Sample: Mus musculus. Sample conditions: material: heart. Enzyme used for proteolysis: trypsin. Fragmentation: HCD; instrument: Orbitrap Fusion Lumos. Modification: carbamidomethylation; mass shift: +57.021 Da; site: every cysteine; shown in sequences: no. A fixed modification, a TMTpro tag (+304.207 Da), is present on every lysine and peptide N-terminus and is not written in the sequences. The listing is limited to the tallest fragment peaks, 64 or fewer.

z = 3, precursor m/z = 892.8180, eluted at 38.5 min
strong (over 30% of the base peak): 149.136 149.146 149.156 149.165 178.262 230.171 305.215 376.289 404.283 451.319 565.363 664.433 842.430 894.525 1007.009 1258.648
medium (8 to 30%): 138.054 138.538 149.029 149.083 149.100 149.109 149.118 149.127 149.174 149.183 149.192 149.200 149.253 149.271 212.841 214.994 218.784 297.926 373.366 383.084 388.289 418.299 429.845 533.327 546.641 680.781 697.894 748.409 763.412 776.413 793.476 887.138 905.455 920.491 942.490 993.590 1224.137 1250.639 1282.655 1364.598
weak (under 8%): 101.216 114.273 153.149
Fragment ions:
- y1 +K, 451.319
- y2 +N, 565.363
- y3 +V, 664.433
- y4 +E, 793.476
- y5 +T, 894.525
- y6 +V, 993.590
- y8 +CE, 1282.655
- b1 +V, 404.283
- b2 +E, 533.327
- b4 +NE, 776.413
- b5 +E, 905.455
- b7^2+ +GK, 697.894
- b9^2+ +CE, 842.430
- b11^2+ +VT, 942.490
- b12^2+ +E, 1007.009
- a1, 376.289
- parent-NH3^3+, 887.138
- tag ion, 305.215
Candidate peptides:
#1 VENEEGKCEVTEVNK (prob. 99%)
PTMs: only the fixed ones
Elemental formula: C95[13C]21H193N23[15N]6O39S
Monoisotopic mass: 2675.4258 Da
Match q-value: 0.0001
Source protein: Activator of 90 kDa heat shock protein ATPase homolog 1 (Ahsa1, Q8BK64)
Position in protein: 49-63
Protein's organism: Mus musculus
Measured neutral mass: 2675.432 Da